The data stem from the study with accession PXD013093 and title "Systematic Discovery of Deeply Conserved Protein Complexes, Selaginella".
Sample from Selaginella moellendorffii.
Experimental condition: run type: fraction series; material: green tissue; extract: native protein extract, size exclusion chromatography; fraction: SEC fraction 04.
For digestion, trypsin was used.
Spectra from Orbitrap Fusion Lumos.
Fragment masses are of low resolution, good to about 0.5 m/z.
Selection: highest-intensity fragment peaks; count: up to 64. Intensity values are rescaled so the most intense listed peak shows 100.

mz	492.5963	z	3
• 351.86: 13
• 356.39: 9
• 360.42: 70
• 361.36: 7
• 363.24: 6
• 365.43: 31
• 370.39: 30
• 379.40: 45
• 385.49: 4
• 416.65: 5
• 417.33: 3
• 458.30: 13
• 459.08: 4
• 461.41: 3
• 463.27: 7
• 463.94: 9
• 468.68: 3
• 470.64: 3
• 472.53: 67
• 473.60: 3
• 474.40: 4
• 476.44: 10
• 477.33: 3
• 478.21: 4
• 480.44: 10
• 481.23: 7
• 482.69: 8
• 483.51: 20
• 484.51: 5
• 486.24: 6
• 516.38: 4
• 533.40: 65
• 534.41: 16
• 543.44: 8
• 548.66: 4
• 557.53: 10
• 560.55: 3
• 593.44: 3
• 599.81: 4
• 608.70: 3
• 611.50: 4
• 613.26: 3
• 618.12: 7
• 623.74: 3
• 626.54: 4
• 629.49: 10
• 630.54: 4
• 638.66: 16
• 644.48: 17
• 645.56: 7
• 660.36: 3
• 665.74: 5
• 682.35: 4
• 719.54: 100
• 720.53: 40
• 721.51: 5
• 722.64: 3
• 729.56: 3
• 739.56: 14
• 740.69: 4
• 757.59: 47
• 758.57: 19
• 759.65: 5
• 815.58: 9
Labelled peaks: 363.24 y3, 476.44 y4, 533.40 y5, 719.54 y6, 360.42 y6²⁺, 543.44 b5, 644.48 b6, 757.59 b7, 379.40 b7²⁺, 472.53 b8²⁺, 557.53 b10²⁺, 815.58 y7-NH3, 739.56 b7-H2O, 370.39 b7-H2O²⁺, 458.30 y4-H2O or y8-H2O²⁺, 477.33 y4 isotope, 534.41 y5 isotope, 645.56 b6 isotope, 720.53 y6 isotope, 740.69 b7-H2O isotope, 758.57 b7 isotope
Proposed sequence: IKEGDTLWGLSEK, probability 0.99
Mods: none
Theoretical neutral mass: 1474.7668 Da
Mass error: +0.2 ppm
Bonds covered: 6 of 12
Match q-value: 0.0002
Species: Selaginella moellendorffii
Neutral mass: 1474.767 Da